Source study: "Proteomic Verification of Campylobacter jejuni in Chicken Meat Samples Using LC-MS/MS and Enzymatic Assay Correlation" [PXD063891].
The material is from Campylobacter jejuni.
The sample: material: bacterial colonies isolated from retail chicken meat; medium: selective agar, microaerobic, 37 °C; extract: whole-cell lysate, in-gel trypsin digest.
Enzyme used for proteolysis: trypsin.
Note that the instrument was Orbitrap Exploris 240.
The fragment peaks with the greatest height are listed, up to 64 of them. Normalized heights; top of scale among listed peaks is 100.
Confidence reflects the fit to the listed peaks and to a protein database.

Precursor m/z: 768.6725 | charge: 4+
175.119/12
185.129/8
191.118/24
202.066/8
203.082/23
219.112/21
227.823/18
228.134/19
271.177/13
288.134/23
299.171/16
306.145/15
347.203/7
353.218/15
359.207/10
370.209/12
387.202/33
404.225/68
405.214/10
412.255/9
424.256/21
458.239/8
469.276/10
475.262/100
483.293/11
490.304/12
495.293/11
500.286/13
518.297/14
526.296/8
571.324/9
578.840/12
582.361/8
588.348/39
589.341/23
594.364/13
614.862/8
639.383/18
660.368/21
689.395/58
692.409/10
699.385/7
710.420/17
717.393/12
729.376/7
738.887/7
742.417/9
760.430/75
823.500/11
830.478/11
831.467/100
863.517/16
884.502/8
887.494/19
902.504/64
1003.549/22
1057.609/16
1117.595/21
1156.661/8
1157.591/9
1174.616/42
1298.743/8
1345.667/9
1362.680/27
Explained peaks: 175.119 y1 +R; 347.203 y3 +TA; 404.225 y4 +G; 475.262 y5 +A; 588.348 y6 +I; 689.395 y7 +T; 760.430 y8 +A; 831.467 y9 +A; 902.504 y10 +A; 1003.549 y11 +T; 1117.595 y12 +N; 1174.616 y13 +G; 1362.680 y15 +GM; 219.112 b2 +AF; 306.145 b3 +S; 405.214 b4 +V; 518.297 b5 +L; 589.341 b6 +A; 660.368 b7 +A; 717.393 b8 +G; 830.478 b9 +L; 887.494 b10 +G; 1057.609 b12 +LG; 1156.661 b13 +V; 1298.743 b15 +AA; 458.239 y5-NH3; 742.417 y8-H2O; 884.502 y10-H2O; 1157.591 y13-NH3; 1345.667 y15-NH3; 729.376 y16-H2O^2+; 288.134 b3-H2O; 387.202 b4-H2O; 500.286 b5-H2O; 571.324 b6-H2O; 699.385 b8-H2O; 191.118 a2; 490.304 a5; 185.129 int(LA); 228.134 int(GLG); 299.171 int(AGLG)
Rank 1: AFSVLAAGLGLGVAALGGAIGMGNTAAATIAGTAR (confidence 0.99)
Precursor mass error: +0.4 ppm; Bond coverage: 25 of 34; Species: Campylobacter jejuni